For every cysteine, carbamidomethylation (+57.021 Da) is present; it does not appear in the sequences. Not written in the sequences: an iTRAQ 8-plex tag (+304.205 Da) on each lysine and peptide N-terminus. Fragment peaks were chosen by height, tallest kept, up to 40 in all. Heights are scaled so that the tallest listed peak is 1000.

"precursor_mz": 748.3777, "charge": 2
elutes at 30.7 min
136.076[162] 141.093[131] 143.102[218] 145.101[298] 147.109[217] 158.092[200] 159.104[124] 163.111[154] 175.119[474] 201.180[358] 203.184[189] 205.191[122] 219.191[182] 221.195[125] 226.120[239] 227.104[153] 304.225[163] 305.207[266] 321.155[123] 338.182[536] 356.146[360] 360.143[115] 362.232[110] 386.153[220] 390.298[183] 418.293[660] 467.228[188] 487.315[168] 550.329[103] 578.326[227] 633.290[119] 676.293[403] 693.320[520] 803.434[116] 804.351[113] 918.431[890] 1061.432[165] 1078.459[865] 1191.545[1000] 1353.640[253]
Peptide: ICPQPEQ(deam)YR, 99%
Monoisotopic mass: 1494.7444 Da
Precursor mass error: -2.4 ppm
Bonds covered: 6 of 8
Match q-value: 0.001
Measured neutral mass: 1494.741 Da
Ions assigned: 136.076 Imm-Y; 158.092 y1-NH3; 175.119 y1; 226.120 internal PQ; 227.104 internal PE; 321.155 y2-NH3; 338.182 y2; 356.146 internal PEQ(deam); 390.298 a1; 418.293 b1; 467.228 y3; 550.329 a2; 578.326 b2; 676.293 y5-NH3; 693.320 y5; 803.434 b4; 804.351 y6-NH3; 918.431 y7; 1061.432 y8-NH3; 1078.459 y8

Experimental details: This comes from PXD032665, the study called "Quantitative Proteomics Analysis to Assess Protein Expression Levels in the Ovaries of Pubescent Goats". In terms of species, the sample is from Capra hircus. Digestion enzyme: trypsin. The instrument was Q Exactive HF.